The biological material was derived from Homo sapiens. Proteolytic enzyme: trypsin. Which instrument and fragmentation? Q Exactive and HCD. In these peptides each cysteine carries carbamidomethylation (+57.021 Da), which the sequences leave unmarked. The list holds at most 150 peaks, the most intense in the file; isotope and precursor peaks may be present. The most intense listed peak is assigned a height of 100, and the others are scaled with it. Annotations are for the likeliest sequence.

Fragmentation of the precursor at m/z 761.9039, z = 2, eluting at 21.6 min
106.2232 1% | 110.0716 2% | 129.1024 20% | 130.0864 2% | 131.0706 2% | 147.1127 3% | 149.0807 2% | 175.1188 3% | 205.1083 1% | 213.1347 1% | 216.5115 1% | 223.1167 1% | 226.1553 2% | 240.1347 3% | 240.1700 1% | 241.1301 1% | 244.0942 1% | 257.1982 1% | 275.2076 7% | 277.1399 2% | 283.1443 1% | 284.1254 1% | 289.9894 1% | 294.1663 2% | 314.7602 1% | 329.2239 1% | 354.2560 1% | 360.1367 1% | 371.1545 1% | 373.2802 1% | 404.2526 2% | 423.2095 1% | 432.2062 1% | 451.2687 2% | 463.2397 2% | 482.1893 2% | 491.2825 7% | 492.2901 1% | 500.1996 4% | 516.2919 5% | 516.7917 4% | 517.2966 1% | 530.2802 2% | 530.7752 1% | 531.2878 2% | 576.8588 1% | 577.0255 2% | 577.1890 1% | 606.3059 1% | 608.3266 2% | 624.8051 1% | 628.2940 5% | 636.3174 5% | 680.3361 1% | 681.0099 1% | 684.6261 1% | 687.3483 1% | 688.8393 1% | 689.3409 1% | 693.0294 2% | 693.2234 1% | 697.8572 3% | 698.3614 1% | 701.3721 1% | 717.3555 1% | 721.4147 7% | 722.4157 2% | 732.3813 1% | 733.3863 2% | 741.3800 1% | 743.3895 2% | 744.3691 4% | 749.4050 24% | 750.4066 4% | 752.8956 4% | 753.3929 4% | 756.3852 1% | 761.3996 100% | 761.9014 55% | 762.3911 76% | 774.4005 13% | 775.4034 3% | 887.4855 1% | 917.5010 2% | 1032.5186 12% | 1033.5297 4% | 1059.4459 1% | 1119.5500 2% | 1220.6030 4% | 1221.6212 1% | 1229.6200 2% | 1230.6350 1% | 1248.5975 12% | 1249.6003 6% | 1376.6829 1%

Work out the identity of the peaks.
147.1127 y1, 275.2076 y2, 404.2526 y3, 491.2825 y4, 606.3059 y5, 774.4005 y7, 887.4855 y8, 1229.6200 y11, 294.1663 b2, 423.2095 b3, 636.3174 b5, 749.4050 b6, 917.5010 b8, 1032.5186 b9, 1119.5500 b10, 1248.5975 b11, 624.8051 b11(2+), 1376.6829 b12, 688.8393 b12(2+), 129.1024 y1-18, 130.0864 y1-17, 257.1982 y2-18, 756.3852 y7-18, 277.1399 b2-17, 732.3813 b6-17, 680.3361 b12-17(2+), 608.3266 a5, 721.4147 a6, 1220.6030 a11, 752.8956 prec-18(2+), 761.9014 prec(2+), 244.0942 int EN, 284.1254 int PAD, 371.1545 int PADS, 500.1996 int PADSE, 628.2940 int PADSEK, 110.0716 imm H, 492.2901 y4 M+1, 689.3409 b12(2+) M+1, 722.4157 a6 M+1, 750.4066 b6 M+1, 753.3929 prec-18(2+) M+1, 775.4034 y7 M+1, 1033.5297 b9 M+1, 1249.6003 b11 M+1

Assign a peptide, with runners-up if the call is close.
HRENVIPADSEKK (99%)

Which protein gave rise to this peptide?
Serine/threonine-protein kinase/endoribonuclease IRE1 (ERN1, O75460), residues 386 to 398.

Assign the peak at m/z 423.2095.
The annotation at m/z 423.2095 is b3, which stands for the first 3 residues (HRE), charge 1+.